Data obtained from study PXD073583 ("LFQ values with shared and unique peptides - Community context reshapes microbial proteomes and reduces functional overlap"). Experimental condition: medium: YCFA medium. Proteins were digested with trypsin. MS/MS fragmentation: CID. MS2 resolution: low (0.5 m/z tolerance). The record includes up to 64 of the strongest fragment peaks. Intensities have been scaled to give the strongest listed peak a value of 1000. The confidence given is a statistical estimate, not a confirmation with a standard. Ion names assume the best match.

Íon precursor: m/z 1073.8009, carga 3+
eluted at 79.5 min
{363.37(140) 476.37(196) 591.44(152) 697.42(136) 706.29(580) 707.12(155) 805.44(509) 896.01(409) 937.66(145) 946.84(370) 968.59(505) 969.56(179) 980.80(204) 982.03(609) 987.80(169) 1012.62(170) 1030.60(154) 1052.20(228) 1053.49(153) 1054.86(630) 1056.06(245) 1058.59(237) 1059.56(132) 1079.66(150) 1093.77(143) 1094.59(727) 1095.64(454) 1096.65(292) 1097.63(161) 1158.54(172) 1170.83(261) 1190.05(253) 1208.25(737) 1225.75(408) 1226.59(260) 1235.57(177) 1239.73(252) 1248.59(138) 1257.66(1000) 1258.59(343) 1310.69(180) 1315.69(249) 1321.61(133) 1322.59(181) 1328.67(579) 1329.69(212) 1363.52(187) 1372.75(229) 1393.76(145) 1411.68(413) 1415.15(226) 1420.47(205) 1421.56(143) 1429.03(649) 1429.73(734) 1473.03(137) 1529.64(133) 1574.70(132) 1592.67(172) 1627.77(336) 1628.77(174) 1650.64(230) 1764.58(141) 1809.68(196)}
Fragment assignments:
y3 +SEK	363.37
y4 +I	476.37
y5 +D	591.44
y6 +D	706.29
y7 +V	805.44
y8 +Y	968.59
y9 +Q	1096.65
y10 +E	1225.75
y11 +W	1411.68
y13 +TD	1627.77
y14²⁺ +Y	896.01
y15²⁺ +T	946.84
y16²⁺ +A	982.03
y19²⁺ +TIY	1170.83
b10	1094.59
b12 +YA	1328.67
b13 +T	1429.73
b14 +Y	1592.67
b20²⁺	1208.25
b23²⁺ +VDD	1372.75
b24²⁺ +I	1429.03
b25²⁺ +S	1473.03
y9-NH3	1079.66
y11-H2O	1393.76
y15-H2O²⁺	937.66
b12-H2O	1310.69
b21-H2O²⁺	1248.59
b24-H2O²⁺	1420.47
b11 or b21²⁺	1257.66
y6 iso1	707.12
y8 iso1	969.56
b10 iso1	1095.64
y9 iso1	1097.63
y10 iso1	1226.59
b12 iso1	1329.69
y13 iso1	1628.77
Leading candidate: EADGSQYETIYATYTDWEQYVDDISEK, 0.99
Mods: none
Monoisotopic mass: 3218.3728 Da
Error: +2.5 ppm
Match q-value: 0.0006
Protein: Uncharacterized protein (SAMN02745229_00279, A0A1M5QDV0)
Measured neutral mass: 3218.381 Da